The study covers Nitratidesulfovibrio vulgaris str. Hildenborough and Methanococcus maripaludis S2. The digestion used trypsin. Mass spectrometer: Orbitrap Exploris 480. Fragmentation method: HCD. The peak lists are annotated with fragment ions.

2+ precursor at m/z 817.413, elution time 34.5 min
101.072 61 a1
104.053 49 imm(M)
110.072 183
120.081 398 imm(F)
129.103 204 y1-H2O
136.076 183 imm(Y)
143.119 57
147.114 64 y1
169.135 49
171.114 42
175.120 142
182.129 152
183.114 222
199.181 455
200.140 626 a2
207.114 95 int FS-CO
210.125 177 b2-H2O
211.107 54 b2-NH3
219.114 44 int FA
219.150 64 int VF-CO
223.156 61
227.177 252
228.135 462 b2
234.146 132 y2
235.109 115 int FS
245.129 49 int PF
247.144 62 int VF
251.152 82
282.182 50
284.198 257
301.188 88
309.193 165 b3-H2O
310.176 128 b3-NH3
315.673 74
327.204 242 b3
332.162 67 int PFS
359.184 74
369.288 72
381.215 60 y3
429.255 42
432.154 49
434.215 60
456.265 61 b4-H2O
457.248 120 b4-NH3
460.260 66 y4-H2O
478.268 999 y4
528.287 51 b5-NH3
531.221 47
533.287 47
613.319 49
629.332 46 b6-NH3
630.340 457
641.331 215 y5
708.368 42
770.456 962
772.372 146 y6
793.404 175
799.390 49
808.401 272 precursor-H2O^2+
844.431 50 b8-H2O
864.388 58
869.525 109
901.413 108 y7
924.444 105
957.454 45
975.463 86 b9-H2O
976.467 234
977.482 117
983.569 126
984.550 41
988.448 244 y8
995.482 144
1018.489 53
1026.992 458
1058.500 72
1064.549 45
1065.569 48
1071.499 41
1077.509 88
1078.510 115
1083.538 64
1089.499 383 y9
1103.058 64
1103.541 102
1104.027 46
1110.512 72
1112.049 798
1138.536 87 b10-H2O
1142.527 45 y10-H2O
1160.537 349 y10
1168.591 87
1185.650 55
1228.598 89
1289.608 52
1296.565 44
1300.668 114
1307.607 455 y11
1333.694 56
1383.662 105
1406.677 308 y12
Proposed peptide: QVVFATSEMYPFSK
How sure: fairly high, 90%
Formula: C76H112N16O22S; Calculated mass: 1632.7858 Da; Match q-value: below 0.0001; Organism: Nitratidesulfovibrio vulgaris; Observed mass: 1632.811 Da; Order not shown by the fragments: Q1-V2
Likely also present: LLGLTGTRPMIGEDAM(ox)YPVGWR, charge 3, m/z 817.09; its peaks: y1 175.120, b2 227.177, b3 284.198, y7 924.444, y8 995.482, y9 1110.512